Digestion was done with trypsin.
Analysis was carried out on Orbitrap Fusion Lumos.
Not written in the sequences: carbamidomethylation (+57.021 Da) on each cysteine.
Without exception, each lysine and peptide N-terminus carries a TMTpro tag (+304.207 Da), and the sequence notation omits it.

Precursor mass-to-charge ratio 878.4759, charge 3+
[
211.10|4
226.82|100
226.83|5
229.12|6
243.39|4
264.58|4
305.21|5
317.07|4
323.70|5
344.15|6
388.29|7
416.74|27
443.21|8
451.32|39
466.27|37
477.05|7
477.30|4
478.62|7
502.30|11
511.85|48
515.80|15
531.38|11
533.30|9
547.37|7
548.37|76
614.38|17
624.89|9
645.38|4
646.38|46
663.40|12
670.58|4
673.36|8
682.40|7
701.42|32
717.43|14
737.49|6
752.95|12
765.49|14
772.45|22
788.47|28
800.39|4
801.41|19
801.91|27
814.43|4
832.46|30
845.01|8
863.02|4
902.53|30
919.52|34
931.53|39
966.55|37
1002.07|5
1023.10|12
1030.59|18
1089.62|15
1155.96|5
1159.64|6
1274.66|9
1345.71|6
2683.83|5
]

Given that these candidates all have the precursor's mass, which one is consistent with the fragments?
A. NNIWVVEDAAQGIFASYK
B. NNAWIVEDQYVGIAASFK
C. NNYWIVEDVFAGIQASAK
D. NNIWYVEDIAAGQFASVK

A, i.e. NNIWVVEDAAQGIFASYK.

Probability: 99%
Peak assignments:
- tag ion, 305.21
- VED internal, 344.15
- VVED internal, 443.21
- y(1), 451.32
- b(2), 533.30
- y(2), 614.38
- b(3), 646.38
- y(3), 701.42
- y(4), 772.45
- b(4), 832.46
- y(5), 919.52
- b(5), 931.53
- b(6), 1030.59
- y(7), 1089.62
- b(7), 1159.64
- b(8), 1274.66
- b(9), 1345.71